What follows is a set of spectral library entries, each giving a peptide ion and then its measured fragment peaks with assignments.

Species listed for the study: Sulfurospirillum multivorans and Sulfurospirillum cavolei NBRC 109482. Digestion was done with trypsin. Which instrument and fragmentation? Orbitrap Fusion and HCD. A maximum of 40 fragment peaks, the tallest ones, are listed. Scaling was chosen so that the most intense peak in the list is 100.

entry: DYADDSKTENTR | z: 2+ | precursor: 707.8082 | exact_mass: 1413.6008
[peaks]
[129.102,22]
[136.076,11] <Imm-Y>
[147.113,11]
[173.449,9]
[173.454,49]
[175.119,18] <y1+>
[186.033,32]
[244.093,7] <int(EN)>
[251.103,100] <a2+>
[279.097,52] <b2+>
[300.076,20]
[318.177,17]
[350.134,15] <b3+>
[390.209,11] <y3+>
[401.124,8]
[418.217,11] <y7++>
[429.119,33]
[446.236,33]
[463.254,10]
[475.731,15] <y8++>
[519.253,12] <y4+>
[528.188,13]
[531.289,8]
[533.244,18] <y9++>
[568.763,48] <y10++>
[620.300,43] <y5+>
[644.363,10]
[650.294,33] <y11++>
[657.230,16]
[698.801,17] <parent-H2O++>
[748.395,20] <y6+>
[758.416,17]
[817.415,10] <y7-H2O+>
[835.427,34] <y7+>
[887.459,29]
[904.449,12]
[950.454,29] <y8+>
[986.527,15]
[1065.481,43] <y9+>
[1136.518,38] <y10+>
Probability: 99%

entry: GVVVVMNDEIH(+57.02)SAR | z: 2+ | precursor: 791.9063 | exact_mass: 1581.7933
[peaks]
[129.102,15] <a2+>
[147.113,3]
[157.097,20] <b2+>
[171.149,12] <int(VV-CO)>
[173.452,8]
[175.119,6] <y1+>
[199.144,13] <int(VV)>
[211.144,17]
[256.165,100] <b3+>
[298.212,4] <int(VVV)>
[310.212,5]
[327.239,16] <a4+>
[333.188,4] <y3+>
[355.234,56] <b4+>
[426.307,7] <a5+>
[454.302,15] <b5+>
[486.274,4]
[499.736,5] <y8++>
[503.246,4]
[527.269,6] <y4+>
[565.256,20] <y9++>
[593.295,4]
[614.791,23] <y10++>
[640.353,9] <y5+>
[655.811,4] <y11-NH3++>
[664.325,26] <y11++>
[713.859,14] <y12++>
[769.396,20] <y6+>
[783.393,7] <parent-NH3++>
[884.423,14] <y7+>
[981.439,6] <y8-NH3+>
[998.466,43] <y8+>
[1048.525,5]
[1112.479,7] <y9-NH3+>
[1129.506,80] <y9+>
[1185.583,4]
[1211.548,6] <y10-NH3+>
[1228.574,54] <y10+>
[1327.643,20] <y11+>
[1426.711,3] <y12+>
Probability: 90%

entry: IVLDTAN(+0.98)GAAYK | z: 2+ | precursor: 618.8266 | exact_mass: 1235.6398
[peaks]
[129.102,37] <y1-H2O+>
[130.086,6] <y1-NH3+>
[136.076,10] <Imm-Y>
[147.113,11] <y1+>
[175.119,10]
[185.165,100] <a2+>
[201.123,6] <int(LD-CO)>
[213.160,60] <b2+>
[229.118,8] <int(LD)>
[240.134,10]
[258.145,4]
[310.176,8] <y2+>
[328.187,4] <int(VLD)>
[330.166,5] <int(LDT)>
[381.213,8] <y3+>
[452.250,5] <y4+>
[492.293,5]
[509.272,24] <y5+>
[522.304,11]
[609.314,8]
[609.811,15]
[621.336,6]
[624.299,33] <y6+>
[695.337,18] <y7+>
[697.316,5]
[714.343,11]
[734.421,5]
[796.385,29] <y8+>
[849.447,8]
[879.503,6]
[880.505,7]
[893.401,5] <y9-H2O+>
[911.411,40] <y9+>
[960.481,4]
[978.490,16]
[993.589,6]
[1006.485,8] <y10-H2O+>
[1024.495,74] <y10+>
[1107.632,7]
[1123.564,7] <y11+>
Probability: 99%